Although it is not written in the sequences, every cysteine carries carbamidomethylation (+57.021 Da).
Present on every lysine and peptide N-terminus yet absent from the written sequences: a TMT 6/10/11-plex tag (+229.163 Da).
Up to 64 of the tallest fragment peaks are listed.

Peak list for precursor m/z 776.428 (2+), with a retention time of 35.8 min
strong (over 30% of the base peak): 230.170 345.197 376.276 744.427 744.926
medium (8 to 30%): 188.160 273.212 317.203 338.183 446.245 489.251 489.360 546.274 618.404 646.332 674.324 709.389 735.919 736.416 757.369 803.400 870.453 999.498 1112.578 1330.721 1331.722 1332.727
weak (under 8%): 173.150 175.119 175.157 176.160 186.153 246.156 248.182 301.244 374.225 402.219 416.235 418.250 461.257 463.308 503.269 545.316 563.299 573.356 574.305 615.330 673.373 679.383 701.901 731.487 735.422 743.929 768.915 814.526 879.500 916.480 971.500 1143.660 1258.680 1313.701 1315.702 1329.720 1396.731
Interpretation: DGSGQM[+15.9949]LEIK [99%]
Calculated mass: 1550.8380 Da
Backbone bonds with an ion: 9 of 9
Protein match: Xin actin-binding repeat-containing protein 2 (Xirp2, Q4U4S6)
Neutral mass: 1550.841 Da
Residues whose order the peaks leave open: none
Fragment annotation:
230.170: cleaved tag
317.203: a_1
345.197: b_1
374.225: a_2
376.276: y_1
402.219: b_2
461.257: a_3
489.251: b_3
489.360: y_2
546.274: b_4
618.404: y_3
646.332: a_5
674.324: b_5
731.487: y_4
744.427: precursor-CH4SO++
744.926: precursor-CH4SO++ M+1
757.369: b_6-CH4SO
814.526: y_5-CH4SO
870.453: b_7-CH4SO
999.498: b_8-CH4SO
1112.578: b_9-CH4SO
1143.660: y_9-CH4SO

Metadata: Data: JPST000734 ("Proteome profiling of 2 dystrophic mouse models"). Sample from Mus musculus. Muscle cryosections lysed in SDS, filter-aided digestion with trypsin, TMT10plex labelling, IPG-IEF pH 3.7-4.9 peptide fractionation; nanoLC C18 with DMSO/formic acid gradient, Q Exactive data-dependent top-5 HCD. Conditions of this sample: strain: C57BL/6 background; material: tibialis anterior muscle; health: mixed: healthy and Duchenne muscular dystrophy models; time: 16 weeks of age; multiplexed genotypes: wild type, mdx, mdx52 (3 mice each); fraction: IEF fraction 33. Enzyme: trypsin. Note that the data were acquired on Q Exactive with HCD fragmentation.